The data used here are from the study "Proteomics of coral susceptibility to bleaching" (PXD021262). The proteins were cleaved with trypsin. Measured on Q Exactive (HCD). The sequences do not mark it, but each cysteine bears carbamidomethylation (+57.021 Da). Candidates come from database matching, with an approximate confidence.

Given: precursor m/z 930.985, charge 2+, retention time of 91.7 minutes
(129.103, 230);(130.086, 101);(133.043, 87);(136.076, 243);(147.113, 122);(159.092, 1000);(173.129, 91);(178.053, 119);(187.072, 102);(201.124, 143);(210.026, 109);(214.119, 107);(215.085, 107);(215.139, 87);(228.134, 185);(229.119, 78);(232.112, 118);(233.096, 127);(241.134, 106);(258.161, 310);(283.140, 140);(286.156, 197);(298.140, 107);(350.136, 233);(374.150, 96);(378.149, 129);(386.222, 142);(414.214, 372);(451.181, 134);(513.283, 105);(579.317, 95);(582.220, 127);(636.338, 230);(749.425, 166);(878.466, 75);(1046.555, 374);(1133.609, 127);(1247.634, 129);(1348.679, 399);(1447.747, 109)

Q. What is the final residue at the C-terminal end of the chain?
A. K (lysine).

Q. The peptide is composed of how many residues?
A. 18 residues in total.

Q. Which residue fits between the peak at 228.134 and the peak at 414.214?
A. Gap of 186.080 observed, consistent with residue mass 186.079 for tryptophan (W).

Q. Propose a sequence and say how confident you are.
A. AGVWVTNSPAELGTTMVK
Match confidence: near certain, 99%

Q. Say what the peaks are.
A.
m/z 129.103: y1-H2O
m/z 130.086: y1-NH3
m/z 147.113: y1
m/z 159.092: imm. W
m/z 173.129: VT-CO internal
m/z 201.124: VT internal
m/z 215.085: TM-H2O internal
m/z 228.134: b3
m/z 233.096: TM internal
m/z 258.161: VW-CO internal
m/z 286.156: VW internal
m/z 298.140: PAE internal
m/z 386.222: a4
m/z 414.214: b4
m/z 513.283: b5
m/z 579.317: y5
m/z 636.338: y6
m/z 749.425: y7
m/z 878.466: y8
m/z 1046.555: y10
m/z 1247.634: y12
m/z 1348.679: y13
m/z 1447.747: y14

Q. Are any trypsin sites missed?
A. None.